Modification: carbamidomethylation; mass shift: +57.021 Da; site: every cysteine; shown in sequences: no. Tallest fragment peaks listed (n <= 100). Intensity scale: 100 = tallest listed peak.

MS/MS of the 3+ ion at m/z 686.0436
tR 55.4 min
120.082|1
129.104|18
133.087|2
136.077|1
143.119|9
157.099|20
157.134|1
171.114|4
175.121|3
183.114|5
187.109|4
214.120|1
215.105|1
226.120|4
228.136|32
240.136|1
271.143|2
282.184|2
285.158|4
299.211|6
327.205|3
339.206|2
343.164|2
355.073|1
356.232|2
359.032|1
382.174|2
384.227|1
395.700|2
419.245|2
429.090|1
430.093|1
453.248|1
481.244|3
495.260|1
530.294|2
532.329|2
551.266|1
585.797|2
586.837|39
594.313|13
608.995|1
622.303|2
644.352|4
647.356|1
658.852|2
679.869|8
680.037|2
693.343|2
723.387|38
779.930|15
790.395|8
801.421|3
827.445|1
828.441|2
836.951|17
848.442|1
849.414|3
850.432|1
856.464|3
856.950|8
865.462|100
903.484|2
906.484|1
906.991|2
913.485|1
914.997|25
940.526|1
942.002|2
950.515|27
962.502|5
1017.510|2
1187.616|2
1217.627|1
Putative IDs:
#1 GVAVGNLSADLRLPAAAMSSR | near certain, 99%
Mods: none
Calculated monoisotopic mass: 2055.0895 Da
Bond coverage: 16 of 20
Observed mass: 2055.109 Da
Residues whose order the peaks leave open: G1-V2, A17-S20
Peak assignments:
a2 129.104
int. VA-CO 143.119
b2 157.099
int. VA 171.114
y1 175.121
int. AAA 214.120
b3 228.136
int. PAA 240.136
int. VGN 271.143
int. LPA 282.184
int. GNL 285.158
a4 299.211
b4 327.205
a5 356.232
b5 384.227
y8++ 395.700
b6-NH3 481.244
y10++ 530.294
y5 551.266
y11++ 586.837
y6 622.303
y12++ 644.352
y13++ 679.869
parent-H2O+++ 680.037
y7 693.343
y14++ 723.387
y15++ 779.930
y8 790.395
y16-NH3++ 828.441
y16++ 836.951
y17-H2O++ 856.464
y17-NH3++ 856.950
y17++ 865.462
y9 903.484
y18-NH3++ 906.484
y18-NH3++ isotope 906.991
y18++ 914.997
y19-NH3++ 942.002
y19++ 950.515

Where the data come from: Organism of origin: Homo sapiens. Digestion of the proteins employed trypsin. The technique used to fragment the peptides was HCD.